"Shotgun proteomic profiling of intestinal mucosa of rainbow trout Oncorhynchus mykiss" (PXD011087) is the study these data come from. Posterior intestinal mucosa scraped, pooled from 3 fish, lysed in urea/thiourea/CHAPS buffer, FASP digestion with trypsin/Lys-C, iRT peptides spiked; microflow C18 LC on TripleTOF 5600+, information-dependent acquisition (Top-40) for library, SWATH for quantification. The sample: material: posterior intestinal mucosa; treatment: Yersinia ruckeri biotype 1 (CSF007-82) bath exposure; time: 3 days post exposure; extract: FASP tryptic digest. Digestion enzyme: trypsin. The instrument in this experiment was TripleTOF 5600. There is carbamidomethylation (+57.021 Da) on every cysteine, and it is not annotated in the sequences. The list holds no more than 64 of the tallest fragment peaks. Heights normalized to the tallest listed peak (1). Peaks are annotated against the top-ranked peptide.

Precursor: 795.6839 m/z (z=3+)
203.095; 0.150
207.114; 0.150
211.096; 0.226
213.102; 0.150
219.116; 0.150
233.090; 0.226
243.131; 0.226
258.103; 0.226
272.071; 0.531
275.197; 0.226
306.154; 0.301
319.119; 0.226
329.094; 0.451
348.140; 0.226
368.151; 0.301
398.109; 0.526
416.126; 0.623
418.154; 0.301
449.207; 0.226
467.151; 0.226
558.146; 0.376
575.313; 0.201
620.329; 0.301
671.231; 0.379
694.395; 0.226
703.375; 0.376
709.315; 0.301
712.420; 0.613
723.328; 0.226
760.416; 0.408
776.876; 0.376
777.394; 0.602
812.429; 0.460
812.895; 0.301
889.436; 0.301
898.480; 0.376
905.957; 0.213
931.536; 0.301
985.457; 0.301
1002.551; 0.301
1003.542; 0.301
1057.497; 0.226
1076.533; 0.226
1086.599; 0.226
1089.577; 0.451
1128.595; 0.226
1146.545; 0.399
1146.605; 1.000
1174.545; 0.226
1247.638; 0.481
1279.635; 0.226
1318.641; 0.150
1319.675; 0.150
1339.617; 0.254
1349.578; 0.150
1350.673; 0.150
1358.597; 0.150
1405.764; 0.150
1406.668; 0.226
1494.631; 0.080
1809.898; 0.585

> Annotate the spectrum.
760.416 [y6] | 1002.551 [y8 +LE] | 1089.577 [y9 +S] | 1146.605 [y10 +G] | 1247.638 [y11 +T] | 812.429 [y15 2+] | 1809.898 [y16 +W] | 985.457 [y17 2+ +C] | 1057.497 [y19 2+ +GS] | 272.071 [b2 +(-17.03)-QC] | 329.094 [b3 +G] | 416.126 [b4 +S] | 1128.595 [y10-H2O] | 398.109 [b4-H2O] | 558.146 [b5-H2O] | 418.154 [int. CWA]

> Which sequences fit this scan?
* (-17.03)-QCGSCWAFSATGSLEGQHYKK (confidence 99%)

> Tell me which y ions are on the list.
y6, y8, y9, y10, y11, y15, y16, y17 and y19.

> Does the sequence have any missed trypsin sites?
1 (after K20).

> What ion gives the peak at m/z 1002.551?
m/z: 1002.551 | Ion: y8 | Description: the last 8 residues (LEGQHYKK), charge 1+